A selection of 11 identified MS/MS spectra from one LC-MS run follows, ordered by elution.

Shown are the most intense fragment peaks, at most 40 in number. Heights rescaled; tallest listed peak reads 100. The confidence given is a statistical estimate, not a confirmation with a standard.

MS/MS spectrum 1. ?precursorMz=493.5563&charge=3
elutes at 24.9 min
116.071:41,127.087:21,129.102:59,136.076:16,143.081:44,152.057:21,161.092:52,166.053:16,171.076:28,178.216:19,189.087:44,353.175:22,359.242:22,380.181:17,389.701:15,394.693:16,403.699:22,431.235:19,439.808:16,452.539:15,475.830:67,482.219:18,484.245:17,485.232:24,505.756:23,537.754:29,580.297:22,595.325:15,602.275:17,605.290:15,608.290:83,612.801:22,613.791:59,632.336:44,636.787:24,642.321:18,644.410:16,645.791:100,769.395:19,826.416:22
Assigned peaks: 161.09 (a2), 171.08 (b2-H2O), 189.09 (b2), 359.24 (y3), 505.76 (y10-CH4SO(2+)), 537.75 (y10(2+)), 602.28 (y11(2+)), 613.79 (y12-CH4SO(2+)), 632.34 (y6), 636.79 (y12-H2O(2+)), 645.79 (y12(2+)), 769.40 (y7), 826.42 (y8)
Top candidate: STSETM(ox)GHSADRLA, near certain
Modifications: oxidation on M6 | Elemental formula: C57H95N19O25S | Intensity explained: 41% | From protein: Trifunctional enzyme subunit beta, mitochondrial (HADHB, P55084) | Position in protein: 218-231 | Species: Homo sapiens | Order not fixed by the main ion series: S1-T2, T5-M6, S9-D11, R12-A14

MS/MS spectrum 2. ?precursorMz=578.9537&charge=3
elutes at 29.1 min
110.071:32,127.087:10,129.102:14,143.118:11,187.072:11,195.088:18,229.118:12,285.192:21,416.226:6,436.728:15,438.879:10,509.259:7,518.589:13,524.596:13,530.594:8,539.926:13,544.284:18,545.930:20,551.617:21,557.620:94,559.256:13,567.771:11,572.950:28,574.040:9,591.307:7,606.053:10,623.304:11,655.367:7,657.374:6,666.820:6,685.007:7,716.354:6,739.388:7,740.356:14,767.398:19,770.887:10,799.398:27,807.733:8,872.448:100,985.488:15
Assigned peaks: 110.07 (imm. H), 195.09 (b2), 229.12 (y2-H2O), 557.62 (parent-CH4SO(3+)), 559.26 (b11(2+)), 572.95 (parent-H2O(3+)), 623.30 (b12(2+)), 666.82 (b13(2+)), 716.35 (b14(2+)), 739.39 (b7), 767.40 (y16-CH4SO(2+)), 770.89 (y15(2+)), 799.40 (y16(2+))
Top candidate: HGTSSRIGSSM(ox)KSVGEV, very likely
Modifications: oxidation on M11 | Elemental formula: C69H119N23O27S | Intensity explained: 41% | From protein: Carbamoyl-phosphate synthase [ammonia], mitochondrial (CPS1, P31327) | Position in protein: 782-798 | Species: Homo sapiens | Order not fixed by the main ion series: T3-I7, G8-M11, G15-V17

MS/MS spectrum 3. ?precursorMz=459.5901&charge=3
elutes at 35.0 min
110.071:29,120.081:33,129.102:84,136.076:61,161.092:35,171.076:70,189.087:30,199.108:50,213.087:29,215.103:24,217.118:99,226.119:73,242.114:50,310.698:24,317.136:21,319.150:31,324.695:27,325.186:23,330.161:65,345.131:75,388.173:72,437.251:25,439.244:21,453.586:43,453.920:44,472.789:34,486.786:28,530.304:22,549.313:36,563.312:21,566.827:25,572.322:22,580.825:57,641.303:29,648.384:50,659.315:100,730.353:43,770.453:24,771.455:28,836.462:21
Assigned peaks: 136.08 (imm. Y), 199.11 (y2-H2O), 217.12 (y2), 324.70 (b5(2+)), 325.19 (internal VPQ), 437.25 (b7(2+)), 453.59 (parent-H2O(3+)), 453.92 (parent-H2O(3+) M+1), 486.79 (b8(2+)), 530.30 (b9(2+)), 549.31 (b4), 580.83 (b10(2+)), 648.38 (b5)
Top candidate: YTRKVPQVSTPT, near certain
Modifications: none | Elemental formula: C61H101N17O19 | Intensity explained: 34% | From protein: Albumin (ALB, P02769) | Position in protein: 434-445 | Species: Bos taurus | Order not fixed by the main ion series: Y1-K4, P6-Q7, P11-T12

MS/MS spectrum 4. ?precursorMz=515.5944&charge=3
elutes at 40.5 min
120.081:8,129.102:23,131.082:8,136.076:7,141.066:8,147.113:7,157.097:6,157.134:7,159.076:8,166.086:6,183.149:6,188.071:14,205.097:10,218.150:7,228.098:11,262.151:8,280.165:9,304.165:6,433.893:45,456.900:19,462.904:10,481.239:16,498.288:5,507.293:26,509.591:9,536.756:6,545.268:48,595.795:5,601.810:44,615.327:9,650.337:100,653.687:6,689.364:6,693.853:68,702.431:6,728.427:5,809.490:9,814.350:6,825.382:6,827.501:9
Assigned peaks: 131.08 (a2), 141.07 (b2-H2O), 159.08 (b2), 228.10 (b3-H2O), 262.15 (y2), 433.89 (y11(3+)), 462.90 (y12(3+)), 481.24 (y8(2+)), 509.59 (parent-H2O(3+)), 536.76 (y9-NH3(2+)), 545.27 (y9(2+)), 601.81 (y10(2+)), 650.34 (y11(2+)), 693.85 (y12(2+))
Top candidate: GTSPLQIDRAEDRS, very likely
Modifications: none | Elemental formula: C62H105N21O25 | Intensity explained: 63% | From protein: Carbamoyl-phosphate synthase [ammonia], mitochondrial (CPS1, P31327) | Position in protein: 1077-1090 | Species: Homo sapiens | Order not fixed by the main ion series: G1-T2, I7-D12, R13-S14

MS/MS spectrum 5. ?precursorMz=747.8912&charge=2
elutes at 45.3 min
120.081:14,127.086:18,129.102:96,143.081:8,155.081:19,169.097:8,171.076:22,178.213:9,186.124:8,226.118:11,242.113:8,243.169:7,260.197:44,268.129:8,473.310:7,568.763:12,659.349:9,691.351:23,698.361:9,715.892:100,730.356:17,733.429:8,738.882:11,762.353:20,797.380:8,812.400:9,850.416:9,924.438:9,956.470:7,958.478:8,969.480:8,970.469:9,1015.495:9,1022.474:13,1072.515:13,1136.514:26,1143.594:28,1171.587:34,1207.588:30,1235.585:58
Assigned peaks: 243.17 (y2-NH3), 260.20 (y2), 473.31 (y5), 568.76 (b11(2+)), 698.36 (y13(2+)), 715.89 (parent-CH4SO(2+)), 733.43 (y7), 738.88 (parent-H2O(2+)), 762.35 (b7), 958.48 (b9-CH4SO), 1015.50 (b10-CH4SO), 1022.47 (b9), 1072.52 (b11-CH4SO), 1136.51 (b11), 1171.59 (b12-CH4SO), 1207.59 (a12), 1235.59 (b12)
Top candidate: VM(ox)NRGSTPYGGVKL, very likely
Modifications: oxidation on M2 | Elemental formula: C64H107N19O20S | Intensity explained: 53% | From protein: Acetyl-CoA acetyltransferase, mitochondrial (ACAT1, P24752) | Position in protein: 162-175 | Species: Homo sapiens | Order not fixed by the main ion series: M2-T7, P8-Y9, K13-L14

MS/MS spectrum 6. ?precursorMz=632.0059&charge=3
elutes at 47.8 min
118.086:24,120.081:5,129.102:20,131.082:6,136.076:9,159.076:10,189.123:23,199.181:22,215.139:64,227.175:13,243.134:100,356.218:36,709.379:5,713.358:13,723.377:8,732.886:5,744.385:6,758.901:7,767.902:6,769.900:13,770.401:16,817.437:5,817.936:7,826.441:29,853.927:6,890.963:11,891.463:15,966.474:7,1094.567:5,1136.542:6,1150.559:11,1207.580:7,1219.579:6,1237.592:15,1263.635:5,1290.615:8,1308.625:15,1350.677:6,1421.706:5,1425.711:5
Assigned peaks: 118.09 (y1), 131.08 (internal SA-CO), 159.08 (internal SA), 189.12 (y2), 199.18 (internal II-CO), 215.14 (a2), 227.18 (internal II), 243.13 (b2), 356.22 (b3), 713.36 (y14(2+)), 769.90 (y15(2+)), 770.40 (y15(2+) M+1), 817.44 (y16-H2O(2+)), 817.94 (y16-NH3(2+)), 826.44 (y16(2+)), 890.96 (y17(2+)), 891.46 (y17(2+) M+1), 966.47 (y10), 1094.57 (y11), 1425.71 (y14)
Top candidate: LEIITTEKTSKDTSASAV, very likely
Modifications: none | Elemental formula: C80H140N20O32 | Intensity explained: 73% | From protein: Trifunctional enzyme subunit alpha, mitochondrial (HADHA, P40939) | Position in protein: 509-526 | Species: Homo sapiens | Order not fixed by the main ion series: T5-E7, T9-S16

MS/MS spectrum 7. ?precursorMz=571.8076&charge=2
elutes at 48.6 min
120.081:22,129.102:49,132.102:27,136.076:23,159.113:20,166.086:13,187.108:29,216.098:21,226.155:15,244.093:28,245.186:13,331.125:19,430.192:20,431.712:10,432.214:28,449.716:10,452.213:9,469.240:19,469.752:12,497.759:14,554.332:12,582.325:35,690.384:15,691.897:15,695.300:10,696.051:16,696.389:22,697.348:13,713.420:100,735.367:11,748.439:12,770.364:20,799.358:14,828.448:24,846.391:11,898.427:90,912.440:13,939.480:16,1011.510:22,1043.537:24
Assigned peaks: 132.10 (y1), 159.11 (a2), 187.11 (b2), 216.10 (internal SQ), 226.16 (internal PK), 244.09 (internal QD), 245.19 (y2), 331.13 (internal SQD), 430.19 (b4), 449.72 (b8(2+)), 469.24 (internal QDPK), 469.75 (y8-H2O(2+)), 582.33 (internal PKDQL), 696.39 (y6-NH3), 713.42 (y6), 770.36 (b7), 828.45 (y7), 898.43 (b8), 939.48 (y8-NH3), 1011.51 (b9), 1043.54 (y9)
Top candidate: VSQDPKDQLL, near certain
Modifications: none | Elemental formula: C49H83N13O18 | Intensity explained: 65% | From protein: Trifunctional enzyme subunit beta, mitochondrial (HADHB, P55084) | Position in protein: 343-352 | Species: Homo sapiens | Order not fixed by the main ion series: P5-D7

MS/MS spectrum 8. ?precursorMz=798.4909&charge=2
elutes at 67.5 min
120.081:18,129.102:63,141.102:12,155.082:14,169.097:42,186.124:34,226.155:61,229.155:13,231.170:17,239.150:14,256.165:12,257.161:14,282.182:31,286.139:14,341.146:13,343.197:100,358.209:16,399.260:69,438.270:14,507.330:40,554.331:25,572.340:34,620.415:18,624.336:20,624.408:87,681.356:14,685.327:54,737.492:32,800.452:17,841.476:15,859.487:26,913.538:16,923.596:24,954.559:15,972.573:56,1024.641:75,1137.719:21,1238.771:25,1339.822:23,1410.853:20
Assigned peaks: 169.10 (b2-NH3), 186.12 (b2), 226.16 (internal PK), 231.17 (y2), 239.15 (b3-H2O), 257.16 (b3), 282.18 (internal PAL), 358.21 (b4), 399.26 (y4), 507.33 (internal PKPAL), 554.33 (b6-H2O), 572.34 (b6), 624.41 (y6), 737.49 (y7), 841.48 (b9-H2O), 859.49 (b9), 923.60 (y9), 954.56 (b10-H2O), 972.57 (b10), 1024.64 (y10), 1137.72 (y11), 1238.77 (y12), 1339.82 (y13), 1410.85 (y14)
Top candidate: GKATTITSVLPKPALV, near certain
Modifications: none | Elemental formula: C73H130N18O21 | Intensity explained: 66% | From protein: Carbamoyl-phosphate synthase [ammonia], mitochondrial (CPS1, P31327) | Position in protein: 401-416 | Species: Homo sapiens | Order not fixed by the main ion series: G1-K2, S8-V9, P11-K12, P13-A14, L15-V16

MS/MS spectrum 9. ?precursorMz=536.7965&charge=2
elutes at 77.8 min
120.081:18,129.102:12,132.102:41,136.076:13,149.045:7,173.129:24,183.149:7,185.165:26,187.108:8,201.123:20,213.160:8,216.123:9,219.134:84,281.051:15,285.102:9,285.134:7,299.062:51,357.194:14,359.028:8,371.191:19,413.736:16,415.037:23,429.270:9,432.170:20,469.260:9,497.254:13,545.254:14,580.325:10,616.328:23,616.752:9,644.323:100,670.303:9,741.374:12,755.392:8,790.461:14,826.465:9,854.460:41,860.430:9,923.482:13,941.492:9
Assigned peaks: 120.08 (imm. F), 132.10 (y1), 185.17 (a2), 201.12 (y2-H2O), 213.16 (b2), 219.13 (y2), 285.10 (internal M(ox)H), 285.13 (internal HF), 371.19 (b6(2+)), 429.27 (y4), 432.17 (internal M(ox)HF), 469.26 (a4), 497.25 (b4), 545.25 (internal LM(ox)HF), 580.33 (b5-CH4SO), 616.33 (a5), 644.32 (b5), 741.37 (b6), 790.46 (b7-CH4SO), 826.47 (a7), 854.46 (b7), 860.43 (y7), 923.48 (b8-H2O), 941.49 (b8)
Top candidate: VLM(ox)HFPLSL, near certain
Modifications: oxidation on M3 | Elemental formula: C51H81N11O12S | Intensity explained: 70% | From protein: Apolipoprotein F (APOF, Q13790) | Position in protein: 45-53 | Species: Homo sapiens | Order not fixed by the main ion series: V1-L2, M3-H4

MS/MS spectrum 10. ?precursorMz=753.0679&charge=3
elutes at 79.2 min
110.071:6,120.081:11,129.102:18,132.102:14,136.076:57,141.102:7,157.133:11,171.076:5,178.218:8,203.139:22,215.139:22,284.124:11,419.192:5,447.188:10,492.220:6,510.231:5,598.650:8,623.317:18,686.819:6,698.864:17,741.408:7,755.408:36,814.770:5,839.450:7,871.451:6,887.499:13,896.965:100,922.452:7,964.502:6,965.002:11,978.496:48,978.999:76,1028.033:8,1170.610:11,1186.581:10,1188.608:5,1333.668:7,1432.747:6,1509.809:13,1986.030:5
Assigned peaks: 110.07 (imm. H), 132.10 (y1), 136.08 (imm. Y), 203.14 (y2), 215.14 (internal TL), 284.12 (internal PAD), 447.19 (internal PADY), 492.22 (b4-H2O), 510.23 (b4), 623.32 (b5), 698.86 (b12(2+)), 755.41 (b13(2+)), 839.45 (b15(2+)), 896.97 (b16(2+)), 978.50 (b17(2+)), 979.00 (b17(2+) M+1), 1028.03 (b18(2+)), 1186.58 (b10), 1509.81 (b13)
Top candidate: DEKHLPTLDHPIIPADYVAI, near certain
Modifications: none | Elemental formula: C104H161N25O31 | Intensity explained: 74% | From protein: Carbamoyl-phosphate synthase [ammonia], mitochondrial (CPS1, P31327) | Position in protein: 1289-1308 | Species: Homo sapiens | Order not fixed by the main ion series: D1-H4, P6-H10, P11-I12, P14-A15

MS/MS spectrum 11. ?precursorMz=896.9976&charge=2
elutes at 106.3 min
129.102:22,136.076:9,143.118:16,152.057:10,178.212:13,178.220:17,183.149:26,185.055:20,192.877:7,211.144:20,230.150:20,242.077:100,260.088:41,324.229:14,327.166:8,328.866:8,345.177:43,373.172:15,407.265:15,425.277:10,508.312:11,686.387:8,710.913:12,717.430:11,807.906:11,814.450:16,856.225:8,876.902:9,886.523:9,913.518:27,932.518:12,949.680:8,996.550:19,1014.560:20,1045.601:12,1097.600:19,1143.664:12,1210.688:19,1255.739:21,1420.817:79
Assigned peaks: 183.15 (internal IP-CO), 185.06 (b2-H2O), 211.14 (internal IP), 230.15 (internal TK), 242.08 (b3-H2O), 260.09 (b3), 324.23 (internal IPL), 345.18 (a4), 373.17 (b4), 407.27 (y3), 425.28 (internal PLLT), 508.31 (y4), 686.39 (internal PLLTNF), 710.91 (y12(2+)), 717.43 (y6-H2O), 814.45 (b15(2+)), 996.55 (y8), 1097.60 (y9), 1210.69 (y10), 1420.82 (y12)
Top candidate: DSGIPLLTNFQVTKLF, near certain
Modifications: none | Elemental formula: C84H133N19O24 | Intensity explained: 67% | From protein: Carbamoyl-phosphate synthase [ammonia], mitochondrial (CPS1, P31327) | Position in protein: 1458-1473 | Species: Homo sapiens | Order not fixed by the main ion series: D1-G3, P5-L6, N9-V12, K14-L15

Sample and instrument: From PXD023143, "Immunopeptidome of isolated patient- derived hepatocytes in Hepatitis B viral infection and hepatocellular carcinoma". Organism: Homo sapiens. Data were acquired on peptides that had not been treated with a protease. These are HCD spectra acquired on Orbitrap Fusion Lumos.